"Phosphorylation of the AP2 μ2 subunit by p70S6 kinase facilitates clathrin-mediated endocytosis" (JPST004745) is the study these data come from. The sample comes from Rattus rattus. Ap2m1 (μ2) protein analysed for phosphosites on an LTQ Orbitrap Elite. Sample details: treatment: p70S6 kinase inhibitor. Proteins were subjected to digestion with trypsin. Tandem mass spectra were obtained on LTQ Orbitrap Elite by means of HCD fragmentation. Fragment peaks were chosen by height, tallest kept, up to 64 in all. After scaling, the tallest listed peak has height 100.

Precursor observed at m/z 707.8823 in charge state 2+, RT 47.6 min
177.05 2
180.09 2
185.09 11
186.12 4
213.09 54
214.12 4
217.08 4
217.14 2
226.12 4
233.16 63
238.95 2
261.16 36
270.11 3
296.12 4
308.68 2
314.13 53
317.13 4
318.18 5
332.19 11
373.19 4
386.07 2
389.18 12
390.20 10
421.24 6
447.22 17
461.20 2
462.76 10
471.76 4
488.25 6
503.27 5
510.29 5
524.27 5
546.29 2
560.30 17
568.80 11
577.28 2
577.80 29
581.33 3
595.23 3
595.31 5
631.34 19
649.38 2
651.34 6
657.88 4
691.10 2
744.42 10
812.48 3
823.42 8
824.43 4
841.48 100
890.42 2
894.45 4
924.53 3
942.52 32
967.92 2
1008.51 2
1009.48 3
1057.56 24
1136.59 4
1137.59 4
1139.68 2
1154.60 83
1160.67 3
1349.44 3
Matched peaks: 332.19 = y3 +ANK | 942.52 = y9 | 471.76 = y9++ | 1057.56 = y10 +D | 577.80 = y11++ +P | 651.34 = y12++ +F | 261.16 = b2 +LF | 1154.60 = b11 | 924.53 = y9-H2O | 462.76 = y9-H2O++ | 1137.59 = y11-NH3 | 568.80 = y11-H2O++ | 1136.59 = b11-H2O | 233.16 = a2 | 185.09 = int AP[Oxidation] | 213.09 = int PD
Top hit: LFPDAP[Oxidation]LALEANK
Estimated probability: 45%
Precursor neutral mass: 1413.750 Da